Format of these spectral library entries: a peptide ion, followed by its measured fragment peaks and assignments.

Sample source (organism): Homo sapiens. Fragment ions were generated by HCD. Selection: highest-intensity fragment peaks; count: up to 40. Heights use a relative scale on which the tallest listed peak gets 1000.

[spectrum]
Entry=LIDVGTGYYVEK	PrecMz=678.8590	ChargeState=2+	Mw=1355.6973
mz	relative abundance	label
110.072	120
120.081	439
129.103	176	y1-H2O+
130.087	51	y1-NH3+
136.076	228	imm Y
147.114	111	y1+
172.073	67
175.120	98
185.166	94
187.109	153
191.104	66
198.088	43
199.181	1000	a2+
201.124	49	internal ID-CO
209.141	47
213.161	144
227.177	214	b2+
229.120	88	internal ID
235.145	43	internal YV-CO
240.136	44
249.125	43
258.146	128	y2-H2O+
263.141	54	internal YV
276.157	126	y2+
277.120	110
322.142	47	internal TGY
342.204	323	b3+
351.168	56
375.226	127	y3+
379.163	50	internal GTGY
384.157	88	internal GYY
499.302	94
514.233	45
538.290	151	y4+
593.260	41
613.303	42
623.286	47
758.378	68	y6+
916.448	120	y8+
1130.543	80	y10+
Conf.: 0.99

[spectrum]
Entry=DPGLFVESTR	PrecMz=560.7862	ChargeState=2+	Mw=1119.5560
mz	relative abundance	label
120.081	32	imm F
129.102	18
143.118	30
155.082	43	internal PG
175.119	23	y1+
185.092	112	a2+
210.088	25
213.088	233	b2+
219.150	24
252.099	110	b3-H2O+
268.166	58	internal PGL
270.109	557	b3+
276.167	22	y2+
318.180	11	internal GLF
337.187	24
355.198	258	a4+
363.200	119	y3+
365.184	26	b4-H2O+
383.193	300	b4+
415.234	23	internal PGLF
492.242	221	y4+
502.265	25	a5+
503.271	38	y9++
519.289	24
530.262	127	b5+
591.311	374	y5+
629.330	59	b6+
738.380	1000	y6+
758.369	11	b7+
851.464	105	y7+
908.486	158	y8+
Conf.: 0.99